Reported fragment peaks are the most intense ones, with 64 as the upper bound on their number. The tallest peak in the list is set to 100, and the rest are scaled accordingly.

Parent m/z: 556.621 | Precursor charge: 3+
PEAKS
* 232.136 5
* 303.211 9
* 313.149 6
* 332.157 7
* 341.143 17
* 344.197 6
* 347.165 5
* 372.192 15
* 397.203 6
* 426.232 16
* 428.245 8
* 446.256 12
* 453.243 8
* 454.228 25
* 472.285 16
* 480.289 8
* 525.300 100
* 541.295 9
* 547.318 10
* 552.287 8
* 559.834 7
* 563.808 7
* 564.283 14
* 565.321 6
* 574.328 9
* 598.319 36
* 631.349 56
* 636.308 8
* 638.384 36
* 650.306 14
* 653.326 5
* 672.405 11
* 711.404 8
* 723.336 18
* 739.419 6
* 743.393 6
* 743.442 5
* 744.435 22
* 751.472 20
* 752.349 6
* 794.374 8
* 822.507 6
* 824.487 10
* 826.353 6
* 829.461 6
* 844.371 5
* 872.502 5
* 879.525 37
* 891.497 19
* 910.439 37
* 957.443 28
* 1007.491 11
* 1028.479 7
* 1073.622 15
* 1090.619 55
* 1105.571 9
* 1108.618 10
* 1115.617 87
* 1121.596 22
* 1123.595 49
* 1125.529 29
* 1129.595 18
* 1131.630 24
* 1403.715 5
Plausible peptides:
1. SKAEEPSDLIGPEAPK: good, 90%
Modified residues: none
Species: Mus musculus
Order not shown by the fragments: S1-E5, P6-D8, P12-K16
Peaks accounted for:
313.149: b6-NH3++
426.232: y4-H2O
541.295: y5
564.283: b11++
598.319: y6
711.404: y7
824.487: y8
826.353: b8-H2O
844.371: b8
957.443: b9
1105.571: y11-H2O
1123.595: y11

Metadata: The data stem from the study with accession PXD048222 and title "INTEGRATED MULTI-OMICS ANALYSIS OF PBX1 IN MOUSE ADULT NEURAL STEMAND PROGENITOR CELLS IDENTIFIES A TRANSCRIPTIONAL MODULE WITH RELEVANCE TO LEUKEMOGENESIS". This one is from Mus musculus. Cleavage enzyme: trypsin. Acquired on timsTOF Pro 2. Fragments with a clear isotope pattern were recalculated as singly charged ions.